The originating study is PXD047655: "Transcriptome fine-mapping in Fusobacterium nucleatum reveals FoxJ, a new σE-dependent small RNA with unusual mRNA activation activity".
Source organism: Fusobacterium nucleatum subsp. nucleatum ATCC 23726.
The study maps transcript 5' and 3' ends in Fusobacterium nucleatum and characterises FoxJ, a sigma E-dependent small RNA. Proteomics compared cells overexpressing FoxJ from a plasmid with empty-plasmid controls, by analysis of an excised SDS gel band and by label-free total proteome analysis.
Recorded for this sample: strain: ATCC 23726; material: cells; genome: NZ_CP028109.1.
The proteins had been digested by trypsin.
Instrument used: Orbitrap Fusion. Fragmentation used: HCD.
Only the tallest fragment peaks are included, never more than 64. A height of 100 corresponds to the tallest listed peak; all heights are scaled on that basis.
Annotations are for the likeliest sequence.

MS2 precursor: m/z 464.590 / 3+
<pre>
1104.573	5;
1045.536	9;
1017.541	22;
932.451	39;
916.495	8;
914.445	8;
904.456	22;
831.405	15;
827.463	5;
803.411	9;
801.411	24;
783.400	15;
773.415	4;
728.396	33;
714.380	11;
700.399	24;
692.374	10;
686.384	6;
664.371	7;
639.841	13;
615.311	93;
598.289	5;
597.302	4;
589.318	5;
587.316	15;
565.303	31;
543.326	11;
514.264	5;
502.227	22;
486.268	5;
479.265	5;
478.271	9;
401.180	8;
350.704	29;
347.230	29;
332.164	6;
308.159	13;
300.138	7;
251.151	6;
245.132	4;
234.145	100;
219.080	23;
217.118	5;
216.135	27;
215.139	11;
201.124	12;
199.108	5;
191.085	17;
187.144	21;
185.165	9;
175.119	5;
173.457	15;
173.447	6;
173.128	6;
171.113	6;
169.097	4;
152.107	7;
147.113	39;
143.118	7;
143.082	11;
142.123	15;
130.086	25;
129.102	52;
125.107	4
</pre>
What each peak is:
| m/z | ion |
|---|---|
| 129.10 | y1-H2O |
| 130.09 | y1-NH3 |
| 147.11 | y1 |
| 173.13 | int. IS-CO |
| 187.14 | a2 |
| 191.09 | int. SM-CO |
| 201.12 | int. IS |
| 215.14 | b2 |
| 216.14 | y2-H2O |
| 217.12 | y2-NH3 |
| 219.08 | int. SM |
| 234.15 | y2 |
| 245.13 | int. MI |
| 308.16 | b5^2 |
| 332.16 | int. SMI |
| 347.23 | y3 |
| 401.18 | int. ERD |
| 478.27 | y4 |
| 502.23 | int. TERD |
| 514.26 | b9-H2O^2 |
| 565.30 | y5 |
| 587.32 | a5 |
| 589.32 | y10^2 |
| 597.30 | b5-H2O |
| 598.29 | b5-NH3 |
| 615.31 | b5 |
| 639.84 | y11^2 |
| 664.37 | y6 |
| 700.40 | a6 |
| 728.40 | b6 |
| 827.46 | b7 |
| 1017.54 | a9 |
| 1045.54 | b9 |
Match: LTERDIVSMISK
Chance of being right: 50%
Not ruled out: LTERDLVSMISK (confidence 50%)
Mass alone cannot separate the I and L versions.